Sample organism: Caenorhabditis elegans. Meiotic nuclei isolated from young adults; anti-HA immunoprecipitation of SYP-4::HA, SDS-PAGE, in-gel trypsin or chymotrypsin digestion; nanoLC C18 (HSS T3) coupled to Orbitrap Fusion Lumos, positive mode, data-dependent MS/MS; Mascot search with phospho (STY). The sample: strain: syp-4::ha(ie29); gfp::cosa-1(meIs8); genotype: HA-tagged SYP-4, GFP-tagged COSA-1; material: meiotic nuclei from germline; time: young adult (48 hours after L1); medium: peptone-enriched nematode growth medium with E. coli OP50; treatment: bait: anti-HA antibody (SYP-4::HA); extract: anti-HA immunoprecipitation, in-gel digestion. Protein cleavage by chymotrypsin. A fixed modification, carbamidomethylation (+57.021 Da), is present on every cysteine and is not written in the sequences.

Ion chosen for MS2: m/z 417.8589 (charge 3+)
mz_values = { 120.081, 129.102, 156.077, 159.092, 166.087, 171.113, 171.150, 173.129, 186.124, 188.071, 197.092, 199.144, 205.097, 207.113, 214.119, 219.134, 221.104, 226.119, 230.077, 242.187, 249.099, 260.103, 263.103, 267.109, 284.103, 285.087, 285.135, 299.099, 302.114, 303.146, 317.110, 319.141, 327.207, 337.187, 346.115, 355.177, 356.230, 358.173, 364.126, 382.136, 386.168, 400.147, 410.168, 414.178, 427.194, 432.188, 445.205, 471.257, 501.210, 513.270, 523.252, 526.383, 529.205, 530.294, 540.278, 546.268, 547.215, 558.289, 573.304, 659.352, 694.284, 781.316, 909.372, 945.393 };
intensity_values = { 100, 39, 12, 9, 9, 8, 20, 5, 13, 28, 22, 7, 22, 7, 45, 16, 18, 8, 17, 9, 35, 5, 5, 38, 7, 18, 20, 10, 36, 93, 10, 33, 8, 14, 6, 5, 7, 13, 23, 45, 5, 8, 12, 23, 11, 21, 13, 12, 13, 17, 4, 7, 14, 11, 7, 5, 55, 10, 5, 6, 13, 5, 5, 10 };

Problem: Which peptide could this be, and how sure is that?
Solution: LKNDSFDEHF
Match confidence: 99%

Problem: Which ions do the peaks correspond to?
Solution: 120.08 [imm(F)], 166.09 [y1], 242.19 [b2], 285.14 [y2-H2O], 299.10 [internal-NDS-H2O], 303.15 [y2], 317.11 [internal-NDS], 356.23 [b3], 358.17 [internal-KND], 364.13 [internal-DEH-H2O], 382.14 [internal-DEH], 414.18 [y3-H2O], 432.19 [y3], 445.21 [internal-KNDS], 471.26 [b4], 529.21 [y4-H2O], 530.29 [a5], 540.28 [b5-H2O], 547.22 [y4], 558.29 [b5], 694.28 [y5], 781.32 [y6]

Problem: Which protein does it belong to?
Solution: Ig-like domain-containing protein (mrps-27, G5ECC9), residues 223 to 232.

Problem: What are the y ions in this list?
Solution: y1, y2, y3, y4, y5 and y6.

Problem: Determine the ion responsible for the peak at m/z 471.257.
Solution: The ion observed at m/z 471.257 is b4. It represents the first 4 residues (LKND), charge 1+.

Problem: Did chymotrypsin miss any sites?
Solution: 2, C-terminal to L1 and F6.